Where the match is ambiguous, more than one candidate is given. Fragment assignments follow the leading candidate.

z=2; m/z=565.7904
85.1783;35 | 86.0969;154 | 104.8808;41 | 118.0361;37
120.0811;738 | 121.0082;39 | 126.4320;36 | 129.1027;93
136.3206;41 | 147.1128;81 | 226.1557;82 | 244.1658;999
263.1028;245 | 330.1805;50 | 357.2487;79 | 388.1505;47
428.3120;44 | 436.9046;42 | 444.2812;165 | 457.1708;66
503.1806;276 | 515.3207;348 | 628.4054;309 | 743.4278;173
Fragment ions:
ion	m/z
y1 +K	147.1128
y2 +P	244.1658
y3 +L	357.2487
y4 +S	444.2812
y5 +A	515.3207
y6 +L	628.4054
y7 +D	743.4278
b3 +(-17.03)-QEF	388.1505
b4 +D	503.1806
y1-H2O	129.1027
y2-H2O	226.1557
int FD	263.1028
imm(L/I)	86.0969
imm(F)	120.0811
Best match: (-17.03)-QEFDLASLPK
Estimated confidence: near certain
Theoretical neutral mass: 1129.5655 Da
Error: +0.6 ppm
Share of listed intensity explained: 90%
Bonds covered: 7 of 9
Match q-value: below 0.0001
Neutral mass: 1129.566 Da
Order taken from the database: Q1-F3

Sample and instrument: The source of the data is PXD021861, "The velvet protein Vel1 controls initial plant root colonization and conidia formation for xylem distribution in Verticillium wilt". Sample origin: Verticillium dahliae JR2. Experimental condition: strain: JR2; material: mycelium; medium: potato dextrose medium; time: 72 h growth; extract: GFP-Trap affinity pull-down. Digestion of the proteins employed trypsin. Data were collected on Q Exactive HF. These are deconvoluted peaks, so an ion of higher charge, the precursor included, can appear at its 1+ m/z.